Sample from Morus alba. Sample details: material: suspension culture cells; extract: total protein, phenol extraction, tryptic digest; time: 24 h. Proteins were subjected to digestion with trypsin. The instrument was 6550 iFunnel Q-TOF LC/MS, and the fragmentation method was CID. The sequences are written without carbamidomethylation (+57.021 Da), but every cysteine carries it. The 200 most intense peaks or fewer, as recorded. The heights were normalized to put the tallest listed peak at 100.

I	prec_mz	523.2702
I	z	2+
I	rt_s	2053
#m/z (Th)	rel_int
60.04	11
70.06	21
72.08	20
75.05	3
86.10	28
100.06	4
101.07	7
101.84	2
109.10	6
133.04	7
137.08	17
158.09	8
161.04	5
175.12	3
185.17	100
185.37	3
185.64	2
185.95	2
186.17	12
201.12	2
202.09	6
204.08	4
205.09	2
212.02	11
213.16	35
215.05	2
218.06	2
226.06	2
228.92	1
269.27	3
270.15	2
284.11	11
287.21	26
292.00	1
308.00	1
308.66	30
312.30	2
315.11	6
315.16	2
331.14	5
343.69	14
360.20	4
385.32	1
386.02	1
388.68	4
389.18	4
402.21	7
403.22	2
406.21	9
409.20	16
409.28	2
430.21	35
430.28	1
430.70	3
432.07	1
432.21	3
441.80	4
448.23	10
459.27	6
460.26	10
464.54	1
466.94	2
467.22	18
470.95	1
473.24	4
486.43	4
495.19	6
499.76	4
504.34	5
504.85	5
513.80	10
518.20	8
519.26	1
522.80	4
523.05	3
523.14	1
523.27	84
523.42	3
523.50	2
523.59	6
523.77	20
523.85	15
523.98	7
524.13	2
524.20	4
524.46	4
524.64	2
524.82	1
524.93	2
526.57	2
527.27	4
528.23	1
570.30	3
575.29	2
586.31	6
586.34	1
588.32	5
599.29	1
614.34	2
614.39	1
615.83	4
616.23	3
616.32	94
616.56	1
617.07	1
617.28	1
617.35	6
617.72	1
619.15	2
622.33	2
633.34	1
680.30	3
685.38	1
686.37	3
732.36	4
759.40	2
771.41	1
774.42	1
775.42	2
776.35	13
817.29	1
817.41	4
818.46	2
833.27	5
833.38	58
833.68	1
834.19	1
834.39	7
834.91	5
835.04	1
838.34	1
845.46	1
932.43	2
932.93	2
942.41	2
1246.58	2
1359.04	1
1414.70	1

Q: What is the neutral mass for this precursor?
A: A neutral mass of 1044.526 Da follows from (m/z − 1.00728) × 2.

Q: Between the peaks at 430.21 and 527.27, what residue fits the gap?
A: Delta = 97.06; match: proline (P) (residue mass 97.05).

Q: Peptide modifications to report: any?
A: No, there is none to report.

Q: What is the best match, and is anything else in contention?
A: LVGCPACLR
How sure: near certain

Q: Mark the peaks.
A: y1+ 175.12 | y3+ 448.23 | y4+ 519.26 | y5+ 616.32 | y6+ 776.35 | y6++ 388.68 | y7+ 833.38 | y8+ 932.43 | b2+ 213.16 | b4+ 430.21 | b5+ 527.27 | y1-NH3+ 158.09 | y5-NH3+ 599.29 | a2+ 185.17 | precursor++ 523.27 | internal GC 218.06 | internal GCP 315.11 | Imm-P 70.06 | Imm-V 72.08 | Imm-L/I 86.10

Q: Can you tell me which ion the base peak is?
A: m/z 185.17 represents a2+, namely the first 2 residues (LV), charge 1+, minus CO.

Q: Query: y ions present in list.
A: y1, y3, y4, y5, y6, y7 and y8.

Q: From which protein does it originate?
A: Niemann-Pick C1 protein (L484_024852, W9R4N5, Morus notabilis), residues 65 to 73; the same sequence is also encoded elsewhere (other genes: 1).

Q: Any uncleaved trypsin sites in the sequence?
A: No site was missed.